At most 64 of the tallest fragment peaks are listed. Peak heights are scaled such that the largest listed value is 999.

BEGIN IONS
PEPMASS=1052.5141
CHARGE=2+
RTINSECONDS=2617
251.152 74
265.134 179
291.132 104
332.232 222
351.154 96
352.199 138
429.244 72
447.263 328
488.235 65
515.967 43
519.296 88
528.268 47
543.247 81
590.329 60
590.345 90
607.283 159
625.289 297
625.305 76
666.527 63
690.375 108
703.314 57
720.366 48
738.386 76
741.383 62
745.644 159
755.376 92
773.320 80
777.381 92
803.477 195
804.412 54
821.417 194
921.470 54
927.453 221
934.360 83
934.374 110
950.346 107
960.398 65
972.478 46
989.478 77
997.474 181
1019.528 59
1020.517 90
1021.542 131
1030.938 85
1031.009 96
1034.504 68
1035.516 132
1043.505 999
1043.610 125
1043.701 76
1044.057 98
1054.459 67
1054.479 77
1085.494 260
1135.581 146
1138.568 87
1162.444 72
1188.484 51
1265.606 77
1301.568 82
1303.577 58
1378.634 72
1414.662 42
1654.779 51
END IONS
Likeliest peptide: LHTTGDLTMDTDLTAAN(deam)GKK - probable
Mods: deamidation on N17; Error: -0.8 ppm; Intensity explained: 49%; Backbone bonds with an ion: 10 of 19; From protein: Heat shock 70 kDa protein 12A (HSPA12A, O43301); Location: 143-162; Taxon: Homo sapiens; Observed mass: 2103.014 Da; Order not fixed by the main ion series: L1-H2, T4-D6, M9-D10, T11-D12, T14-A16, G18-K20
Ions assigned: y3 at 332.232, y4 at 447.263, y7 at 690.375, y8 at 803.477, y10 at 1019.528, y12 at 1265.606, y18^2 at 927.453, b2 at 251.152, b3 at 352.199, b6 at 625.289, b7 at 738.386, b10 at 1085.494, b10^2 at 543.247, b12 at 1301.568, b13 at 1414.662, y4-H2O at 429.244, b6-H2O at 607.283, b7-H2O at 720.366, b8-H2O at 821.417, parent-H2O^2 at 1043.505

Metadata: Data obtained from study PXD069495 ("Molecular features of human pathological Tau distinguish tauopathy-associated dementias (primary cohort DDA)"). In terms of species, the sample is from Homo sapiens. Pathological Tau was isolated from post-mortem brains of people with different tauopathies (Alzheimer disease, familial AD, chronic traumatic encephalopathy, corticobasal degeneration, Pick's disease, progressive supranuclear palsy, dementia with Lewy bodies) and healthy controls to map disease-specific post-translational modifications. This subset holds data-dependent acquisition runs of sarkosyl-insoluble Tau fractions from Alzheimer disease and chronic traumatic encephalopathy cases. Experimental condition: material: cerebral cortex; clinical group: Alzheimer disease; extract: sarkosyl-insoluble fraction. Digestion enzyme: trypsin. For these measurements the instrument was timsTOF Pro.